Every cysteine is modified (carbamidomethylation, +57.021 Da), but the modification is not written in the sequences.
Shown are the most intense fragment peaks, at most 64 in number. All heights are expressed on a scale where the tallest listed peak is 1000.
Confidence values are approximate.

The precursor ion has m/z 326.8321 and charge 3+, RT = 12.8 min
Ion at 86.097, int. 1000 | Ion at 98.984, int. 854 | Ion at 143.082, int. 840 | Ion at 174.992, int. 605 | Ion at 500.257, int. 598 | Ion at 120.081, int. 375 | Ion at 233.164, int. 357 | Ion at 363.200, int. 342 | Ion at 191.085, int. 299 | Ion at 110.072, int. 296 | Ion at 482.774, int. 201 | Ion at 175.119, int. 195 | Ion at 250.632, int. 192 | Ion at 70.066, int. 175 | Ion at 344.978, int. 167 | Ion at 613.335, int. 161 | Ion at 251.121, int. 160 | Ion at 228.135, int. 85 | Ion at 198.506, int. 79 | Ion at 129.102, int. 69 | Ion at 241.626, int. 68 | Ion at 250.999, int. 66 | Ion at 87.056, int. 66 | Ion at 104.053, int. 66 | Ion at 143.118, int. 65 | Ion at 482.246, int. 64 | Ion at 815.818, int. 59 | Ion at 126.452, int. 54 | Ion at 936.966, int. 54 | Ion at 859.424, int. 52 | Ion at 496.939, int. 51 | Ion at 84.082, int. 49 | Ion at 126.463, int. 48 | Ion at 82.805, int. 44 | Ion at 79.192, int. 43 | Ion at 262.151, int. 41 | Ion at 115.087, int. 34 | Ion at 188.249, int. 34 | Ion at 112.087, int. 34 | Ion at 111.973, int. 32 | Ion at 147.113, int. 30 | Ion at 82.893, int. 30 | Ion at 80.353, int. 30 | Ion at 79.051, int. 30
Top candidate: SMFIHTSR - 99%
Monoisotopic mass: 977.4753 Da; Share of listed intensity explained: 46%; Cleavages seen: 5 of 7; Organism: Sordaria macrospora; Neutral mass: 977.474 Da; Order taken from the database: S1-F3
What each peak is:
- Imm-L/I, 86.10
- Imm-M, 104.05
- Imm-H, 110.07
- Imm-R-NH3, 112.09
- Imm-F, 120.08
- y1, 175.12
- a2, 191.09
- y4-H2O²⁺, 241.63
- y4²⁺, 250.63
- y2, 262.15
- y3, 363.20
- y4-H2O, 482.25
- y4, 500.26
- y5, 613.34

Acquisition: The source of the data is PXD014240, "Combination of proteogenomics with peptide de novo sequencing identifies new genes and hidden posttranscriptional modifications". Material from Sordaria macrospora was analysed. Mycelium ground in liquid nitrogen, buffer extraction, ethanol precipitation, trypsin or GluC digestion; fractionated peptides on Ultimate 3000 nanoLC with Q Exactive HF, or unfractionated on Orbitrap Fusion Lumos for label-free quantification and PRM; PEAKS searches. The sample: strain: R19027 (wild type); genotype: wild type; genome: PRJNA391581; material: mycelium; time: 7 days; medium: BMM liquid medium; method: trypsin digestion, pH 8. Proteins were cut into peptides with trypsin.